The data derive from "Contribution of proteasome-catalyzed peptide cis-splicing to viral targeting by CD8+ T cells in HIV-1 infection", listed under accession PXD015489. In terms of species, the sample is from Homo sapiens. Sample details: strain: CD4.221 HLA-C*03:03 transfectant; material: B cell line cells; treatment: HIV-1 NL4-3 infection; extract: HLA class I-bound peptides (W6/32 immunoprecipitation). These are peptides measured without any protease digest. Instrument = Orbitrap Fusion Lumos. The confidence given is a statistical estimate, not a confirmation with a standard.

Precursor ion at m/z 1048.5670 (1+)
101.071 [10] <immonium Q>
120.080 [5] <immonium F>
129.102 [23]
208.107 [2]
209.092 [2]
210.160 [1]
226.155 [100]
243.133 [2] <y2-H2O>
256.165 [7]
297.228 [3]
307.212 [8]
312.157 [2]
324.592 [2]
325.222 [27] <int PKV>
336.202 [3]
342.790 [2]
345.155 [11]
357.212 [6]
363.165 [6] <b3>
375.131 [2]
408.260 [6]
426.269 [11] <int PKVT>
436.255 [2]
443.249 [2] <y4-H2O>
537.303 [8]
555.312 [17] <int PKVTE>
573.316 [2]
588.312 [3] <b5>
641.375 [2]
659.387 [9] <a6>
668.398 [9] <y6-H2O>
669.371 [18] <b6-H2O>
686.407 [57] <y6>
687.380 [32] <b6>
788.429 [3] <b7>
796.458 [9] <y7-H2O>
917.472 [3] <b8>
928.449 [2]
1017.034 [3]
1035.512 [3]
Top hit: FSQPKVTEL
ID confidence: almost certain
PTMs: none
Theoretical neutral mass: 1047.5601 Da
Backbone bonds with an ion: 5 of 8
Source protein: Three-prime repair exonuclease 1 (TREX1, Q9NSU2)
Residues: 26-34
Measured neutral mass: 1047.560 Da
Order not shown by the fragments: F1-Q3, P4-K5